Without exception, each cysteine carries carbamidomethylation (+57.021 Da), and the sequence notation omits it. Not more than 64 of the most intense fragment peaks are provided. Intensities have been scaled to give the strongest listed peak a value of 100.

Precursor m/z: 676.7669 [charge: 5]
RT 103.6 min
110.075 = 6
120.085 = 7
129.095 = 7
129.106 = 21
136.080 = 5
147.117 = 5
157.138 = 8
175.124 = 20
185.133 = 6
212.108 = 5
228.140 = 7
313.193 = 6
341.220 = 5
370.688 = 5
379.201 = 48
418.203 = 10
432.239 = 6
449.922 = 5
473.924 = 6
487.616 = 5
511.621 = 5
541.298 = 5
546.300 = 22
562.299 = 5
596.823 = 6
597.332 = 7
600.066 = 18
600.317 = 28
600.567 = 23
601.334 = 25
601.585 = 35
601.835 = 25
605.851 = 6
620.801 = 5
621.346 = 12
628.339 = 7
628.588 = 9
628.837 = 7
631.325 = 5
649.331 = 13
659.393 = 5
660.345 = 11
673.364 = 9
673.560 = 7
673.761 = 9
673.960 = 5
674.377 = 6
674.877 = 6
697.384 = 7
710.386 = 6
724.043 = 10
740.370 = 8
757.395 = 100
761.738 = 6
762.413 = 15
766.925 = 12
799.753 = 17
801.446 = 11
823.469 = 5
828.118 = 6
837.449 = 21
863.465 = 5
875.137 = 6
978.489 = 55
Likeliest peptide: IRYESLTDPSKLDSGKELHINLIPNKQDR
Match confidence: firm, 99%
Chemical formula: C147H243N43O48
Calculated monoisotopic mass: 3378.7896 Da
Error: +2.5 ppm
Organism: Homo sapiens
Measured neutral mass: 3378.798 Da
Stretches of unproven order: I1-E4, P9-K11, L12-D13, S14-E17, Q27-R29
Annotation:
757.395	y6
978.489	b8
379.201	y6^2
546.300	y4
837.449	b22^3
799.753	b21^3
762.413	b6
649.331	b5
621.346	y16^3
660.345	y5
801.446	y21^3
418.203	y3
724.043	b19^3
673.364	parent-NH3^5
673.761	parent-NH3^5 iso2
740.370	y6-NH3
673.560	parent-NH3^5 iso1
697.384	y18^3
597.332	y10-NH3^2
674.877	y11^2 iso1
875.137	b23^3
761.738	b20^3
674.377	y11^2
605.851	y10^2
432.239	b7^2
541.298	internal PSKLD
370.688	y6-NH3^2
673.960	parent-NH3^5 iso3
562.299	b4
341.220	internal INL
631.325	b5-H2O
449.922	y11^3
487.616	y12^3
863.465	b7

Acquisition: The sample derives from Homo sapiens. Conditions of this sample: strain: primary erythroid progenitor (CFU-E) cells; material: whole cell lysate; clinical group: healthy donor; treatment: unstimulated, growth factor deprived; method: label-free LC-MS/MS, Q Exactive. Protease used: trypsin. Fragmented by HCD.